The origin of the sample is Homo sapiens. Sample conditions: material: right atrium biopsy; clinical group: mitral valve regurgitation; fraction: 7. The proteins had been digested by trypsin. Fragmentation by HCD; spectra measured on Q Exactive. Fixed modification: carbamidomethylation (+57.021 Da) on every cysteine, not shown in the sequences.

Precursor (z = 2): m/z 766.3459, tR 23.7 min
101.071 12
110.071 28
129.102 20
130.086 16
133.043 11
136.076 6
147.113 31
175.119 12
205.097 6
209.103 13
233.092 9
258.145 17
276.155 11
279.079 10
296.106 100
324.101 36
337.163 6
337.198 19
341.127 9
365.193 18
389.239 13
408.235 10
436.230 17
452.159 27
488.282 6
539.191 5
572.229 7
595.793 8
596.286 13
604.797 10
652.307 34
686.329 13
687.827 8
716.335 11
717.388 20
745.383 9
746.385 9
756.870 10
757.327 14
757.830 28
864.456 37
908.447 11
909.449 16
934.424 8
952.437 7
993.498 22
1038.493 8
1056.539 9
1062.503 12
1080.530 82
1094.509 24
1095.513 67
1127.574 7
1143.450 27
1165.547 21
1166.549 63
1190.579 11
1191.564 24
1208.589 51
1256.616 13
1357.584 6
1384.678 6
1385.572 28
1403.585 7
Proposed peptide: CYQSEFGRDLEK
Conf.: 99%
Elemental formula: C65H98N18O23S
Precursor error: -0.0 ppm
Share of listed intensity explained: 57%
Precursor neutral mass: 1530.677 Da
Residues whose order the peaks leave open: G7-D9
What each peak is: 101.071 = Imm-Q, 129.102 = y1-18, 130.086 = y1-17, 133.043 = a1, 136.076 = Imm-Y, 147.113 = y1, 205.097 = FG internal, 258.145 = y2-18, 276.155 = y2, 296.106 = a2, 324.101 = b2, 389.239 = y3, 452.159 = b3, 539.191 = b4, 572.229 = b9^2+, 595.793 = y10-18^2+, 596.286 = y10-17^2+, 604.797 = y10^2+, 686.329 = y11^2+, 717.388 = y6, 757.830 = parent-17^2+, 864.456 = y7, 993.498 = y8, 1080.530 = y9, 1143.450 = b9, 1190.579 = y10-18, 1191.564 = y10-17, 1208.589 = y10, 1357.584 = a11, 1385.572 = b11